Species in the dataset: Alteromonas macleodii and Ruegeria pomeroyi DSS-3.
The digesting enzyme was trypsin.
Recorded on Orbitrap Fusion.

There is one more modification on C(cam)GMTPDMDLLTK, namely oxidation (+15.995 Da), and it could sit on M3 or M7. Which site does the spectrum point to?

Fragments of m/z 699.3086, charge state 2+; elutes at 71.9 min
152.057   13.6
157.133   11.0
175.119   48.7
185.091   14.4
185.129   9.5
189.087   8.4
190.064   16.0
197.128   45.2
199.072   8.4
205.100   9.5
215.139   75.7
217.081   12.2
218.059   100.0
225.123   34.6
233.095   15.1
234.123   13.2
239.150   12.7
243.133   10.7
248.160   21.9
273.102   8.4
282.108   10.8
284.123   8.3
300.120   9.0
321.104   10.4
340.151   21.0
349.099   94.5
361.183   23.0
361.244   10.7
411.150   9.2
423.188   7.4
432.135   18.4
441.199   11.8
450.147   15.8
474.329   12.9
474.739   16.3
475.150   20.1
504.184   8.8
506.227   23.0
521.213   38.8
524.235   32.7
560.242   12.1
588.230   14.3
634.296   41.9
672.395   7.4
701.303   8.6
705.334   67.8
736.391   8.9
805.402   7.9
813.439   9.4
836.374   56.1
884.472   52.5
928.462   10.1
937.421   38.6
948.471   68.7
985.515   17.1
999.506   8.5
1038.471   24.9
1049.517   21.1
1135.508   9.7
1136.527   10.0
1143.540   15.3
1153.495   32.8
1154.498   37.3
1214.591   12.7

The assignment to M7 agrees with b3 at 349.099, y8 at 948.471 and y9 at 1049.517, while the assignment to M3 does not. Modification site M7, peptide C(cam)GMTPDM(ox)DLLTK.

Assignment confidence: very strong
Fragment assignments: 248.160 y2, 361.244 y3, 474.329 y4, 736.391 y6, 948.471 y8, 474.739 y8(2+), 1049.517 y9, 218.059 b2, 349.099 b3, 450.147 b4, 672.395 y6-CH4SO, 884.472 y8-CH4SO, 985.515 y9-CH4SO, 432.135 b4-H2O, 190.064 a2, 321.104 a3, 475.150 internal PDM(ox)D, 588.230 internal PDM(ox)DL